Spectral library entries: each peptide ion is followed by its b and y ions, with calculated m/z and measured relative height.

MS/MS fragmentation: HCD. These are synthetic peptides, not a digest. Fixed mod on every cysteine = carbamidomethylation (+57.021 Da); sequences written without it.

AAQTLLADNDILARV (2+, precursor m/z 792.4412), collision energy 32
143.081 <13> b(2)
271.140 <23> b(3)
274.187 <13> y(2)
345.224 <15> y(3)
372.188 <26> b(4)
458.309 <18> y(4)
485.272 <16> b(5)
571.393 <23> y(5)
598.356 <6> b(6)
669.393 <3> b(7)
686.420 <6> y(6)
800.462 <28> y(7)
898.463 <2> b(9)
915.489 <43> y(8)
986.527 <98> y(9)
1099.611 <100> y(10)
1212.695 <24> y(11)
1313.742 <23> y(12)
1441.801 <1> y(13)

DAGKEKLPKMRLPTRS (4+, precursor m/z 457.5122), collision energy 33
187.071 <7> b(2)
315.166 <3> b(6)(2+)
362.546 <23> y(9)(3+)
371.708 <5> b(7)(2+)
372.188 <2> b(4)
400.241 <2> y(10)(3+)
430.742 <7> y(7)(2+)
442.939 <2> y(11)(3+)
460.251 <3> y(4)
485.954 <3> y(12)(3+)
494.790 <12> y(8)(2+)
501.230 <5> b(5)
528.652 <6> y(13)(3+)
543.316 <100> y(9)(2+)
547.659 <48> y(14)(3+)
571.338 <9> y(15)(3+)
573.336 <2> y(5)
574.666 <4> b(15)(3+)
599.858 <10> y(10)(2+)
629.325 <5> b(6)
663.906 <9> y(11)(2+)
728.427 <12> y(12)(2+)
729.437 <4> y(6)
742.409 <2> b(7)

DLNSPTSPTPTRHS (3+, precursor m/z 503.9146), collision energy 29
106.050 <16> y(1)
229.118 <57> b(2)
243.109 <38> y(2)
299.159 <11> y(5)(2+)
343.161 <15> b(3)
349.683 <2> y(6)(2+)
398.209 <14> y(7)(2+)
399.210 <3> y(3)
430.193 <10> b(4)
441.725 <13> y(8)(2+)
492.249 <11> y(9)(2+)
500.258 <3> y(4)
540.775 <100> y(10)(2+)
584.291 <48> y(11)(2+)
597.310 <47> y(5)
641.313 <56> y(12)(2+)
698.358 <7> y(6)
702.847 <6> b(13)(2+)
795.411 <42> y(7)
882.443 <15> y(8)
983.490 <7> y(9)
1080.543 <5> y(10)

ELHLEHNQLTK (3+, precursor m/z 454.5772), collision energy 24
147.113 <21> y(1)
243.134 <9> b(2)
248.160 <12> y(2)
302.177 <2> y(5)(2+)
361.245 <7> y(3)
370.706 <13> y(6)(2+)
380.193 <19> b(3)
435.227 <13> y(7)(2+)
489.303 <8> y(4)
491.769 <48> y(8)(2+)
493.277 <2> b(4)
501.244 <17> b(8)(2+)
557.786 <8> b(9)(2+)
560.299 <100> y(9)(2+)
603.346 <22> y(5)
608.309 <10> b(10)(2+)
616.841 <7> y(10)(2+)
622.320 <4> b(5)
740.405 <5> y(6)
759.378 <1> b(6)
869.448 <4> y(7)
873.421 <1> b(7)
982.532 <2> y(8)

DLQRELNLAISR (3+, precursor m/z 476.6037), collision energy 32
175.119 <17> y(1)
188.121 <3> y(3)(2+)
223.640 <1> y(4)(2+)
229.118 <12> b(2)
257.143 <1> b(4)(2+)
262.151 <26> y(2)
280.182 <1> y(5)(2+)
321.664 <6> b(5)(2+)
357.177 <2> b(3)
375.235 <87> y(3)
378.206 <3> b(6)(2+)
435.227 <6> b(7)(2+)
446.272 <100> y(4)
491.769 <6> b(8)(2+)
513.278 <9> b(4)
536.317 <15> y(9)(2+)
559.356 <30> y(5)
583.830 <2> b(10)(2+)
600.346 <60> y(10)(2+)
642.321 <28> b(5)
673.399 <21> y(6)
755.405 <19> b(6)
786.483 <1> y(7)
869.448 <48> b(7)
915.526 <1> y(8)
982.532 <4> b(8)
1053.569 <2> b(9)

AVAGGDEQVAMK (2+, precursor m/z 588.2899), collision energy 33
147.113 <17> y(1)
171.113 <92> b(2)
242.150 <11> b(3)
278.153 <12> y(2)
299.171 <3> b(4)
349.190 <25> y(3)
353.184 <1> y(6)(2+)
410.697 <1> y(7)(2+)
439.208 <2> y(8)(2+)
448.259 <16> y(4)
467.719 <3> y(9)(2+)
503.237 <5> y(10)(2+)
576.317 <11> y(5)
600.262 <3> b(7)
705.360 <17> y(6)
728.321 <10> b(8)
820.387 <9> y(7)
877.408 <23> y(8)
934.430 <62> y(9)
1005.467 <100> y(10)

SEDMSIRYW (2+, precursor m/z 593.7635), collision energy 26
205.097 <18> y(1)
217.082 <53> b(2)
332.109 <55> b(3)
368.160 <11> y(2)
463.149 <3> b(4)
485.726 <2> y(7)(2+)
524.262 <22> y(3)
550.181 <5> b(5)
637.346 <24> y(4)
724.378 <68> y(5)
819.367 <14> b(7)
855.418 <34> y(6)
970.445 <100> y(7)
982.430 <15> b(8)

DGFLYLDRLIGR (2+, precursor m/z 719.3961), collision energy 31
175.119 <11> y(1)
232.140 <5> y(2)
320.124 <17> b(3)
345.224 <2> y(3)
421.764 <1> y(7)(2+)
433.208 <6> b(4)
458.309 <4> y(4)
503.296 <2> y(8)(2+)
559.838 <2> y(9)(2+)
596.271 <2> b(5)
614.410 <8> y(5)
633.372 <2> y(10)(2+)
661.883 <100> y(11)(2+)
709.356 <1> b(6)
824.383 <2> b(7)
842.521 <1> y(7)
1206.652 <2> b(10)
1263.673 <3> b(11)

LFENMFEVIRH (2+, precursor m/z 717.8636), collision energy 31
156.077 <43> y(1)
261.160 <75> b(2)
312.178 <47> y(2)
390.202 <18> b(3)
400.724 <2> y(6)(2+)
425.262 <33> y(3)
466.245 <4> y(7)(2+)
504.245 <14> b(4)
523.266 <12> y(8)(2+)
524.330 <38> y(4)
587.787 <28> y(9)(2+)
635.286 <12> b(5)
640.329 <2> b(10)(2+)
653.373 <55> y(5)
661.322 <28> y(10)(2+)
782.354 <2> b(6)
800.441 <100> y(6)
911.397 <2> b(7)
931.482 <39> y(7)
1010.465 <3> b(8)
1045.525 <55> y(8)
1174.567 <67> y(9)
1279.650 <12> b(10)
1321.636 <8> y(10)

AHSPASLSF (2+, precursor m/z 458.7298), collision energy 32
166.086 <100> y(1)
209.103 <34> b(2)
253.118 <66> y(2)
296.135 <44> b(3)
464.225 <7> b(5)
551.257 <16> b(6)
664.341 <9> b(7)
751.373 <5> b(8)

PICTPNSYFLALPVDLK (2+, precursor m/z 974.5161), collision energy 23
147.113 <4> y(1)
211.144 <13> b(2)
260.197 <18> y(2)
371.175 <30> b(3)
375.224 <9> y(3)
472.222 <51> b(4)
474.292 <1> y(4)
569.275 <1> b(5)
571.345 <100> y(5)
683.318 <4> b(6)
684.429 <24> y(6)
738.909 <13> y(13)(2+)
755.466 <16> y(7)
770.350 <3> b(7)
789.432 <3> y(14)(2+)
868.550 <11> y(8)
869.448 <28> y(15)(2+)
925.990 <4> y(16)(2+)
933.413 <7> b(8)
1015.619 <13> y(9)
1080.482 <5> b(9)
1178.682 <5> y(10)
1193.566 <6> b(10)
1264.603 <12> b(11)
1377.687 <30> b(12)
1379.757 <3> y(12)
1476.810 <38> y(13)
1577.857 <8> y(14)
1688.835 <4> b(15)
1737.888 <4> y(15)